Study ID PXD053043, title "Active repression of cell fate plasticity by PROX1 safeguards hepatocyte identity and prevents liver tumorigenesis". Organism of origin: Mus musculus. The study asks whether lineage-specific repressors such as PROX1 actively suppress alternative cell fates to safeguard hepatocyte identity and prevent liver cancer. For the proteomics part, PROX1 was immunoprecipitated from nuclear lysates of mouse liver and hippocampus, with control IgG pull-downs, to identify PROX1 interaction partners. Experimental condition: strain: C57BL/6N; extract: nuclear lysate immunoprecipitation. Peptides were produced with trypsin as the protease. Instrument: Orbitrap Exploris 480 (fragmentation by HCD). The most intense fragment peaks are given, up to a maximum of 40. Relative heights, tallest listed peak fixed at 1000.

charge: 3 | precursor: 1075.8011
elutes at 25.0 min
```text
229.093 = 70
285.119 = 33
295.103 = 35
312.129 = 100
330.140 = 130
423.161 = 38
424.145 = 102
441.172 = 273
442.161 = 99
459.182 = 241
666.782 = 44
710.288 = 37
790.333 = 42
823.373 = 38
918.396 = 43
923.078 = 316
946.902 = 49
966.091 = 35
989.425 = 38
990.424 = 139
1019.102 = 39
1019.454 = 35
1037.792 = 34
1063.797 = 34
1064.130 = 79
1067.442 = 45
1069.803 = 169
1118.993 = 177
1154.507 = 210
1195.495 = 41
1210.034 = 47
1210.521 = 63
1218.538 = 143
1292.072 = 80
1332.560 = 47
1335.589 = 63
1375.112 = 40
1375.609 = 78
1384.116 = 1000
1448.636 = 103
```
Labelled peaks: [(710.29, "y6"), (823.37, "y7"), (1067.44, "y9"), (1195.50, "y10"), (1332.56, "y11"), (666.78, "y11²⁺"), (946.90, "y17²⁺"), (990.42, "y18²⁺"), (1118.99, "y21²⁺"), (1154.51, "y22²⁺"), (1218.54, "y23²⁺"), (1292.07, "y24²⁺"), (1335.59, "y25²⁺"), (1384.12, "y26²⁺"), (1448.64, "y27²⁺"), (1037.79, "y30³⁺"), (229.09, "b3"), (330.14, "b4"), (459.18, "b5"), (790.33, "b8"), (918.40, "b9"), (989.43, "b10"), (1210.03, "y23-NH3²⁺"), (1375.11, "y26-H2O²⁺"), (1375.61, "y26-NH3²⁺"), (312.13, "b4-H2O"), (441.17, "b5-H2O"), (442.16, "b5-NH3"), (1069.80, "prec-H2O³⁺")]
Ranking:
1. NGGTEPSFQASGLSSTGSEVHQEDIC[Carbamidomethyl]SNSSR	0.99
Modified residues: carbamidomethylation on C26
Theoretical neutral mass: 3224.3912 Da
Precursor mass error: -3.0 ppm
Cleavages seen: 16 of 30
Protein: Prospero homeobox protein 1 (Prox1, P48437)
Protein positions: 104-134
Protein's organism: Mus musculus